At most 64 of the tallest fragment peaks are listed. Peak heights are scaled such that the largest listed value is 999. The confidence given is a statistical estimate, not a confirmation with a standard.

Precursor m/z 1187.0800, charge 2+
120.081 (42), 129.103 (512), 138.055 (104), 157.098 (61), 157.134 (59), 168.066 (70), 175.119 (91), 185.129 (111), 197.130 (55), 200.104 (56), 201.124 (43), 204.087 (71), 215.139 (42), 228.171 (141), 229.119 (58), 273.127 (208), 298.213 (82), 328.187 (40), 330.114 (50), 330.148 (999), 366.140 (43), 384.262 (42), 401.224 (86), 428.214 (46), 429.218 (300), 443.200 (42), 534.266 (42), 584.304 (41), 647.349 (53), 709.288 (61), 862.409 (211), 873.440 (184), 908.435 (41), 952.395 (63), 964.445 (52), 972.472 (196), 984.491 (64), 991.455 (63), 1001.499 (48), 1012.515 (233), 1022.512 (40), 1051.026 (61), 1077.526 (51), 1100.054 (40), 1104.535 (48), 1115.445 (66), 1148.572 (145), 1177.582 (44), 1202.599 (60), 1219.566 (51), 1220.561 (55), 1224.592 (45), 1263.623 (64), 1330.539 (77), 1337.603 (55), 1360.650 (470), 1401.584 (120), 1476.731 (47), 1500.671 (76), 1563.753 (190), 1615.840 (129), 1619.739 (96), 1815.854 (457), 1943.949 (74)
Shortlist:
1) [Carbamyl]-MVGVKPVGSDPDFQPELSGAGSR (0.99)
PTMs: carbamylation on the N-terminus; Formula: C101H161N29O35S; Intensity explained: 32%; Backbone bonds with an ion: 11 of 22; Taxon: Homo sapiens
Ions assigned: 1360.650 -> y13 | 1815.854 -> y18 | 429.218 -> y5-H2O | 972.472 -> y19 2+ | 873.440 -> y9 | 1148.572 -> y11 | 1619.739 -> y16 | 175.119 -> y1 | 1943.949 -> y19 | 984.491 -> y10-NH3 | 647.349 -> y7 | 1001.499 -> y10 | 120.081 -> immonium F | 384.262 -> int VGVK | 534.266 -> y6 | 908.435 -> y18 2+ | 1100.054 -> y22 2+

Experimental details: The analysed material came from Homo sapiens. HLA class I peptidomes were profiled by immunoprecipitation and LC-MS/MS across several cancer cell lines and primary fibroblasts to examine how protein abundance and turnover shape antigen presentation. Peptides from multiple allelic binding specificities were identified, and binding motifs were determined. Recorded for this sample: material: cells; extract: HLA class I bound peptides (immunoprecipitation); fraction: SCX fraction 1. The peptide ions were fragmented by HCD.